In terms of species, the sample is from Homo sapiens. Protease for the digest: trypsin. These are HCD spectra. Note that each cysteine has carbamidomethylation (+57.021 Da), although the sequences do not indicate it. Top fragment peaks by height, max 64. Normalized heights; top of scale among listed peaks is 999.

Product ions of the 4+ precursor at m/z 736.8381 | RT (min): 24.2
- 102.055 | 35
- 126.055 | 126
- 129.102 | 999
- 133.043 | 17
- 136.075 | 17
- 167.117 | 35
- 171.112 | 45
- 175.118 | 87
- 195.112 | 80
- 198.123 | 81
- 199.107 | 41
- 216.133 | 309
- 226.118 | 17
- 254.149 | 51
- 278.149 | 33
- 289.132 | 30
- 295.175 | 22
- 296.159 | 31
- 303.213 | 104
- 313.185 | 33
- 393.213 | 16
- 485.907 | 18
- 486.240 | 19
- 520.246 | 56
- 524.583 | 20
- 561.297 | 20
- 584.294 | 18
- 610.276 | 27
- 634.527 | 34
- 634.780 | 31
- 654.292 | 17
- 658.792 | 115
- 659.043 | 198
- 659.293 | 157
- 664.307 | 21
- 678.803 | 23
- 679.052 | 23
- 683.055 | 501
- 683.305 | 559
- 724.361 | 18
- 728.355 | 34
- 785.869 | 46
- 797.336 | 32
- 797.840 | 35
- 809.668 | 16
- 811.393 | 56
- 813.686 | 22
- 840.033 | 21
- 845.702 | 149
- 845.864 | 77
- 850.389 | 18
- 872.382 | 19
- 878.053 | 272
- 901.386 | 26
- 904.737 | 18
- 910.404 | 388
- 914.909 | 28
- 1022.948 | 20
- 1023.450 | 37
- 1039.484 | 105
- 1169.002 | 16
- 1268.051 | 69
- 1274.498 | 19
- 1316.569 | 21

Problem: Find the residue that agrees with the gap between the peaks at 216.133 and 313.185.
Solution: Subtraction gives 97.052, which matches the residue mass of proline (P) (97.053).

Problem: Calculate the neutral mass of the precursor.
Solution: Subtract 1.00728 from the m/z and multiply the result by 4: 2943.323 Da.

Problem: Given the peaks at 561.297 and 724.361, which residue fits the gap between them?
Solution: A gap of 163.064 fits tyrosine (Y), residue mass 163.063.

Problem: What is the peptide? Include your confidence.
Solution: SKPPPTYESEEEDKCKPMSYEEKR (0.99)

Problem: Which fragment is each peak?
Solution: 683.305 (y22(4+) iso1), 683.055 (y22(4+)), 910.404 (y22(3+)), 216.133 (b2), 878.053 (y21(3+)), 659.043 (y21(4+) iso1), 659.293 (y21(4+) iso2), 845.702 (y20(3+)), 658.792 (y21(4+)), 1039.484 (y8), 303.213 (y2), 175.118 (y1), 198.123 (b2-H2O), 1268.051 (y20(2+)), 811.393 (y6), 520.246 (y8(2+)), 254.149 (b5(2+)), 785.869 (y12(2+)), 199.107 (b2-NH3), 1023.450 (y16(2+) iso1), 102.055 (imm(E)), 728.355 (y11(2+)), 313.185 (b3), 296.159 (b3-NH3), 914.909 (y14(2+)), 610.276 (y14(3+)), 678.803 (b12-H2O(2+)), 295.175 (b3-H2O), 664.307 (y10(2+)), 1316.569 (y21(2+)), 561.297 (y4), 1022.948 (y16(2+)), 486.240 (y11(3+) iso1), 724.361 (y5), 485.907 (y11(3+)), 850.389 (y13(2+)), 584.294 (y9(2+)), 136.075 (imm(Y)), 133.043 (imm(C(cam))), 393.213 (b4-NH3), 1169.002 (y18(2+))